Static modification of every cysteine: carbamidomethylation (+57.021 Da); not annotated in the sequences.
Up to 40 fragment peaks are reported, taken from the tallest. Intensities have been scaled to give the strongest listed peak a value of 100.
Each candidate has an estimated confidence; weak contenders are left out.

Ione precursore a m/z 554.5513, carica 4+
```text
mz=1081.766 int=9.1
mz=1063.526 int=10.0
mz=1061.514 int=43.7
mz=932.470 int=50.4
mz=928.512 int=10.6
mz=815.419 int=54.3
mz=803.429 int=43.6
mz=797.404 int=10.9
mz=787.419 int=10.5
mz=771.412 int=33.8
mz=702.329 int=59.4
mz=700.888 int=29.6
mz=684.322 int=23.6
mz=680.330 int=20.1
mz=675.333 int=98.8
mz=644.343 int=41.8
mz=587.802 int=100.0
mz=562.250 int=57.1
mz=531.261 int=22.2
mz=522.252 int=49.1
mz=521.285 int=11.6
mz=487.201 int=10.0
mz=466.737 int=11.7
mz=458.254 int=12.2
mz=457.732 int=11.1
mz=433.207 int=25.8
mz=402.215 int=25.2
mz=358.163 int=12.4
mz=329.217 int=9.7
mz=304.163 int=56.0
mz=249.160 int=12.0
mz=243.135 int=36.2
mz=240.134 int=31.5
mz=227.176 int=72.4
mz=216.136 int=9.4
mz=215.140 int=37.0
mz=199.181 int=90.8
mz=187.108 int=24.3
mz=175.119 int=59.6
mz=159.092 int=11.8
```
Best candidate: SKLEDEILLLEEKLEEER
Probability: 99%
Alternatives: none in contention
Monoisotopic mass: 2214.1631 Da
Precursor mass error: +5.9 ppm
Backbone bonds with an ion: 15 of 17
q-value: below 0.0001
Protein: Melanoma inhibitory activity protein 2 (Mia2, Q91ZV0)
Fragment assignments:
```text
mz=1081.766 int=9.1 <n/a>
mz=1063.526 int=10.0 <n/a>
mz=1061.514 int=43.7 <y8>
mz=932.470 int=50.4 <y7>
mz=928.512 int=10.6 <b8>
mz=815.419 int=54.3 <b7>
mz=803.429 int=43.6 <y6>
mz=797.404 int=10.9 <b7-18>
mz=787.419 int=10.5 <a7>
mz=771.412 int=33.8 <n/a>
mz=702.329 int=59.4 <b6>
mz=700.888 int=29.6 <y11^2>
mz=684.322 int=23.6 <b6-18>
mz=680.330 int=20.1 <n/a>
mz=675.333 int=98.8 <y5>
mz=644.343 int=41.8 <y10^2>
mz=587.802 int=100.0 <y9^2>
mz=562.250 int=57.1 <y4>
mz=531.261 int=22.2 <y8^2>
mz=522.252 int=49.1 <y8-18^2>
mz=521.285 int=11.6 <n/a>
mz=487.201 int=10.0 <int. LEDE>
mz=466.737 int=11.7 <y7^2>
mz=458.254 int=12.2 <b4>
mz=457.732 int=11.1 <y7-18^2>
mz=433.207 int=25.8 <y3>
mz=402.215 int=25.2 <y6^2>
mz=358.163 int=12.4 <int. LED>
mz=329.217 int=9.7 <b3>
mz=304.163 int=56.0 <y2>
mz=249.160 int=12.0 <n/a>
mz=243.135 int=36.2 <int. LE>
mz=240.134 int=31.5 <n/a>
mz=227.176 int=72.4 <int. IL>
mz=216.136 int=9.4 <b2>
mz=215.140 int=37.0 <int. LE-28>
mz=199.181 int=90.8 <int. IL-28>
mz=187.108 int=24.3 <n/a>
mz=175.119 int=59.6 <y1>
mz=159.092 int=11.8 <n/a>
```

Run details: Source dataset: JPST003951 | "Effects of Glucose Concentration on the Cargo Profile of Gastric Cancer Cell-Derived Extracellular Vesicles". The sample under study is from Mus musculus. Cleavage enzyme: trypsin. The instrument in this experiment was Q Exactive.